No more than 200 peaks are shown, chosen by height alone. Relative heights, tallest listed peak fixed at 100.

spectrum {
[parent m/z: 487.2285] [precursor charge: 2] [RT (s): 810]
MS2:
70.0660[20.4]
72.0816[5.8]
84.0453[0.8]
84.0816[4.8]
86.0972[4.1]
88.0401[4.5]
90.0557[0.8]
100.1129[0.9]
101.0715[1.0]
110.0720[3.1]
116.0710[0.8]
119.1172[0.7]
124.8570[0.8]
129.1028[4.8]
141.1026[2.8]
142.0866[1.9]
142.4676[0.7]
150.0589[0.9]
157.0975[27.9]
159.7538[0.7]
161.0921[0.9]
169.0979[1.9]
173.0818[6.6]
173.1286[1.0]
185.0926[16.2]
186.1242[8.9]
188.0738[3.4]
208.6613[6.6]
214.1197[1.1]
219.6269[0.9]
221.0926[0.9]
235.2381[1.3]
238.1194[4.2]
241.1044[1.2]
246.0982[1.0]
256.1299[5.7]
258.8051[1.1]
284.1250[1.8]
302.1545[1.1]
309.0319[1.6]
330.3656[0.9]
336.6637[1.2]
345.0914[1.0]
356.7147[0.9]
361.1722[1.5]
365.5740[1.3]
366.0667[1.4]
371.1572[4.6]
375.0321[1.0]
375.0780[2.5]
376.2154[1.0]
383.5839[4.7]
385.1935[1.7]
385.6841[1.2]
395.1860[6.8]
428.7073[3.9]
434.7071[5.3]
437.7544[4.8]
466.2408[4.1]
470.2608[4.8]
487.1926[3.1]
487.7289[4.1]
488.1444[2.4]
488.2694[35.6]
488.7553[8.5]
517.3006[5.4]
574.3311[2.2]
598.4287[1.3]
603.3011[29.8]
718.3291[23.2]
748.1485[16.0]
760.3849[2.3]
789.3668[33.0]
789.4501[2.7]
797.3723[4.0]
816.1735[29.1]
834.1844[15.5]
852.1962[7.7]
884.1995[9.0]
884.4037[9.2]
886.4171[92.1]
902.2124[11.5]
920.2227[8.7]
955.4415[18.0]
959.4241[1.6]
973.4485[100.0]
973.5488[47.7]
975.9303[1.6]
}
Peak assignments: 70.07 is immonium P; 88.04 is immonium D; 90.06 is y1; 110.07 is immonium H; 141.10 is internal PA-CO; 157.10 is a2; 169.10 is internal PA; 185.09 is b2; 221.09 is internal GY; 238.12 is b3-H2O; 256.13 is b3; 284.13 is internal PAD; 302.15 is y5²⁺; 361.17 is b7²⁺; 371.16 is b4; 395.19 is y7²⁺; 434.71 is y8-H2O²⁺; 466.24 is y4; 603.30 is y5; 718.33 is y6; 789.37 is y7; 884.40 is b8; 886.42 is y8; 973.45 is precursor
Sequences that fit:
#1 SPADHRGYA (confident)
Mods: none
Formula: C41H60N14O14
Calculated mass: 972.4413 Da
Precursor error: +1.1 ppm
Matched intensity: 55%
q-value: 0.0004
Protein match: Transcription factor SOX-4 (SOX4, Q06945)
Position in protein: 354-362
Species: Homo sapiens
Observed mass: 972.442 Da

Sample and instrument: Source organism: Homo sapiens. Recorded for this sample: material: lung tumor tissue; clinical group: non-small cell lung carcinoma; extract: MHC class I immunoprecipitation (W6/32), eluted peptides. The peptides under study were measured in the absence of a protease digestion step. The instrument was orbitrap.